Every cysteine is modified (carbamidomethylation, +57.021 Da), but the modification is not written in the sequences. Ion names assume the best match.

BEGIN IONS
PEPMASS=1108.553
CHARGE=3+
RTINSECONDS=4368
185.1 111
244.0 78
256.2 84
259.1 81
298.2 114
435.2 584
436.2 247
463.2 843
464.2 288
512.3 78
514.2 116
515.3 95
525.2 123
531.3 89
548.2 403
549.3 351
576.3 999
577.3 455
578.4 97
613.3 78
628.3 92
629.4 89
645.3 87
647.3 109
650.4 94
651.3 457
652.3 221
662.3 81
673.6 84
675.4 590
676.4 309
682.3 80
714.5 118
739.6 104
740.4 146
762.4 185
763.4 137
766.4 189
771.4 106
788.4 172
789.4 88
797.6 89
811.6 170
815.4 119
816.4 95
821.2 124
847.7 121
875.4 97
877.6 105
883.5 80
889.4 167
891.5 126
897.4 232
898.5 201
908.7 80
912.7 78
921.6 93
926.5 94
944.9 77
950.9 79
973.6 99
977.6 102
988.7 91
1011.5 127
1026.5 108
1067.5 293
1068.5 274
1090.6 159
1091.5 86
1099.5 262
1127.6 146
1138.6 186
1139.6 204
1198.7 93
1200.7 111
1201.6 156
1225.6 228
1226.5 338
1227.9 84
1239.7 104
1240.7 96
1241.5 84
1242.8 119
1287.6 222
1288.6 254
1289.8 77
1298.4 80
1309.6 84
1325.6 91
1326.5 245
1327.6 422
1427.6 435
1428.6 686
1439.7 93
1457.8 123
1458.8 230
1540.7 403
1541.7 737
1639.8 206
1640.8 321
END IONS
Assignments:
y7: 740.4
y8: 811.6
y10: 1026.5
y11: 1127.6
y15++: 815.4
y18++: 973.6
b3: 298.2
b16++: 921.6
b8-H2O: 875.4
b16-H2O++: 912.7
Proposed sequence: LLAYVEGFQEDLNTTFNQLTQSASEQGLAK[Label:13C(6)15N(2)]
Confidence in the match: 80%
Next best: other (confidence 20%)
Neutral mass: 3322.637 Da

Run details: The sample material stems from Homo sapiens. Cleavage enzyme: trypsin. Which instrument and fragmentation? Orbitrap Ascend and HCD. Low-resolution MS/MS; allow 0.5 m/z on fragment masses.